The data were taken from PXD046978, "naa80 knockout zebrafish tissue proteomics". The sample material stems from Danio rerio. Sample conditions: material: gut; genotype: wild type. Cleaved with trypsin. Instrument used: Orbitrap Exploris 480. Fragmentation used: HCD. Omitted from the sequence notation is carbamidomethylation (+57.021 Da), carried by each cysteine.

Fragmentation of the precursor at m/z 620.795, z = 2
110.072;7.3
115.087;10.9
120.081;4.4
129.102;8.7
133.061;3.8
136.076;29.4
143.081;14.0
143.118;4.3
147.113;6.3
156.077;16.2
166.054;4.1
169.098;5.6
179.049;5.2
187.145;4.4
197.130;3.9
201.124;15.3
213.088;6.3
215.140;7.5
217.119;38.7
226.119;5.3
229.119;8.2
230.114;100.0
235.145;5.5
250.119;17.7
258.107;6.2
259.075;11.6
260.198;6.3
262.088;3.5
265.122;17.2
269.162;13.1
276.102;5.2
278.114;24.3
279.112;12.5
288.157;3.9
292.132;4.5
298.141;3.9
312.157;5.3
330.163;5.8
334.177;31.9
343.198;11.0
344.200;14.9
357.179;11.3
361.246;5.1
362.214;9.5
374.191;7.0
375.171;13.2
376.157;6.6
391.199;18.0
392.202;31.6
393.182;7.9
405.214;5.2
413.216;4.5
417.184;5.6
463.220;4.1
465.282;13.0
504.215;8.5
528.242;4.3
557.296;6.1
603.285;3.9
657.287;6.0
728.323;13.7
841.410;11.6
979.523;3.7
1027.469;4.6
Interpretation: AAAGELAEDSGLH
Confidence: 90%
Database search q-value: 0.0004
Protein's organism: Danio rerio
Stretches of unproven order: G4-E5, S10-G11
Identified fragments: 156.077 is y1; 143.081 is b2; 728.323 is y7; 269.162 is y2; 841.410 is y8; 115.087 is a2; 110.072 is immonium H; 657.287 is y6; 1027.469 is y10; 413.216 is y4; 528.242 is y5